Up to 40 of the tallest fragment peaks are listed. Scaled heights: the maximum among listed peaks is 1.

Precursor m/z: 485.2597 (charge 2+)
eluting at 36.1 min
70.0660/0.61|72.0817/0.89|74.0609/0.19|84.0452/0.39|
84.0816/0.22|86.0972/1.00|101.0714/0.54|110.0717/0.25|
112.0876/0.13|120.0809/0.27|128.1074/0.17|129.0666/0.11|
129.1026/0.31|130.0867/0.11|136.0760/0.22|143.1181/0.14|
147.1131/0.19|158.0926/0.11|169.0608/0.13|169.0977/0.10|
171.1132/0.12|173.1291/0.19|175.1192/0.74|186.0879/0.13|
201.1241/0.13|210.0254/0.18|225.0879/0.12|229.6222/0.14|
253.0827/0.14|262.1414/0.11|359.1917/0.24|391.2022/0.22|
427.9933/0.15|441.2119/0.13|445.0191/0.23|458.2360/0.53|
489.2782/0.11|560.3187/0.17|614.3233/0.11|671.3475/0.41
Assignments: 175.12 is y1 +R, 458.24 is y4 +PAD, 614.32 is y6 +GV, 671.35 is y7 +G, 171.11 is b2 +LG, 158.09 is y1-17, 441.21 is y4-17, 391.20 is y8-18^2, 143.12 is a2, 169.10 is int. PA, 186.09 is int. GQ, 70.07 is immonium P, 72.08 is immonium V, 84.05 is immonium Q-17, 86.10 is immonium L/I, 101.07 is immonium Q, 112.09 is immonium R-17
Possible sequences:
1) LGQGGVPADR | almost certain
Chemical formula: C40H68N14O14
Monoisotopic mass: 968.5039 Da
Intensity explained: 61%
Protein's organism: Mycolicibacterium smegmatis

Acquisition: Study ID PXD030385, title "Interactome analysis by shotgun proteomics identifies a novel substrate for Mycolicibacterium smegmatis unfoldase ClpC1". The sample is from Mycolicibacterium smegmatis MC2 155. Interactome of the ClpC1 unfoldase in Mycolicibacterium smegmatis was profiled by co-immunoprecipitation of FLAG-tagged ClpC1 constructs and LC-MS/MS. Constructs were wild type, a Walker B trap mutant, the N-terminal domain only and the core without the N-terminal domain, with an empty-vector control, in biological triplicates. The sample: strain: MC2155; treatment: anti-FLAG co-immunoprecipitation. Enzyme used for proteolysis: trypsin. Acquisition instrument: Q Exactive.